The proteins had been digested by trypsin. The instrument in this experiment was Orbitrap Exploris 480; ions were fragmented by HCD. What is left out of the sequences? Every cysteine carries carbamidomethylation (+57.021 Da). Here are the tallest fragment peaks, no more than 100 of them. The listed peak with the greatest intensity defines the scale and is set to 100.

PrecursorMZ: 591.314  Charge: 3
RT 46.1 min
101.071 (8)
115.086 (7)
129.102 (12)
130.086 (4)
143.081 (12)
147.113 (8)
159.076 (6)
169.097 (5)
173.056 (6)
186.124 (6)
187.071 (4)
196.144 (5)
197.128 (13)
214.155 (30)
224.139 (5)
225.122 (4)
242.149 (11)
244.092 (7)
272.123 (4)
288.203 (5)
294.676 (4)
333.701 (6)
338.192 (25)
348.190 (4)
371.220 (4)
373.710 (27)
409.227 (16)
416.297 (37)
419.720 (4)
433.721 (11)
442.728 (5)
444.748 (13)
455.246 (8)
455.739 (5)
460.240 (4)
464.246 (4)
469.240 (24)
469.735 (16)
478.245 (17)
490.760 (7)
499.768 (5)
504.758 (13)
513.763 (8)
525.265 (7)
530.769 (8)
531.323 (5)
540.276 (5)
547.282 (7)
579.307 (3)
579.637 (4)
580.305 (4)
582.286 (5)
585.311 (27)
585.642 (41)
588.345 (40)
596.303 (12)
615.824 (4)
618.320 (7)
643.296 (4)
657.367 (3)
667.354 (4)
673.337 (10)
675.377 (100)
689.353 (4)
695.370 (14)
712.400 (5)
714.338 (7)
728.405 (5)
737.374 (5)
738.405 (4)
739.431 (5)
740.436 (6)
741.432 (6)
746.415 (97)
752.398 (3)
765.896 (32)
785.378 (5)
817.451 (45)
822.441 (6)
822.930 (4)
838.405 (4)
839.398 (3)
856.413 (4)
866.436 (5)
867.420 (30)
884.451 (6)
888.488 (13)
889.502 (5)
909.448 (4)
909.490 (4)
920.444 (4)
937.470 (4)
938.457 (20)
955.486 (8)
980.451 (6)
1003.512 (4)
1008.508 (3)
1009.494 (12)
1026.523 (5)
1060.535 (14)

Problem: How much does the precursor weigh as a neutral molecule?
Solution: From (m/z − 1.00728) × 3 we get 1770.920 Da.

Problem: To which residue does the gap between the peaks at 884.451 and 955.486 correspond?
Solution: The match is alanine (A): gap 71.035, residue mass 71.037.

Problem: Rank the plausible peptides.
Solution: QLGKDAVGDAAASGDLRK (99%)

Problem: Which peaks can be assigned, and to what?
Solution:
* 147.113 = y1
* 416.297 = y3
* 531.323 = y4
* 588.345 = y5
* 294.676 = y5^2
* 675.377 = y6
* 338.192 = y6^2
* 746.415 = y7
* 373.710 = y7^2
* 817.451 = y8
* 409.227 = y8^2
* 888.488 = y9
* 444.748 = y9^2
* 1003.512 = y10
* 1060.535 = y11
* 530.769 = y11^2
* 580.305 = y12^2
* 615.824 = y13^2
* 673.337 = y14^2
* 765.896 = y16^2
* 822.441 = y17^2
* 242.149 = b2
* 712.400 = b7
* 884.451 = b9
* 442.728 = b9^2
* 955.486 = b10
* 478.245 = b10^2
* 1026.523 = b11
* 513.763 = b11^2
* 129.102 = y1-18
* 130.086 = y1-17
* 657.367 = y6-18
* 728.405 = y7-18
* 224.139 = b2-18
* 225.122 = b2-17
* 525.265 = b5-17
* 596.303 = b6-17
* 695.370 = b7-17
* 348.190 = b7-17^2
* 752.398 = b8-17
* 866.436 = b9-18
* 867.420 = b9-17
* 433.721 = b9-18^2
* 937.470 = b10-18
* 938.457 = b10-17
* 469.240 = b10-18^2
* 469.735 = b10-17^2
* 1008.508 = b11-18
* 1009.494 = b11-17
* 504.758 = b11-18^2
* 540.276 = b12-18^2
* 101.071 = a1
* 214.155 = a2
* 585.311 = prec-18^3
* 585.642 = prec-17^3
* 115.086 = internal AA-28
* 143.081 = internal AA
* 159.076 = internal AS
* 173.056 = internal GD
* 186.124 = internal GK
* 187.071 = internal DA
* 244.092 = internal GDA
* 272.123 = internal VGD

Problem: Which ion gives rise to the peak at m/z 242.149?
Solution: Ion: b2. m/z: 242.149. Corresponds to the first 2 residues (QL), charge 1+.

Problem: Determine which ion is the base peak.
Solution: For m/z 675.377, the assignment is y6: the last 6 residues (SGDLRK), charge 1+.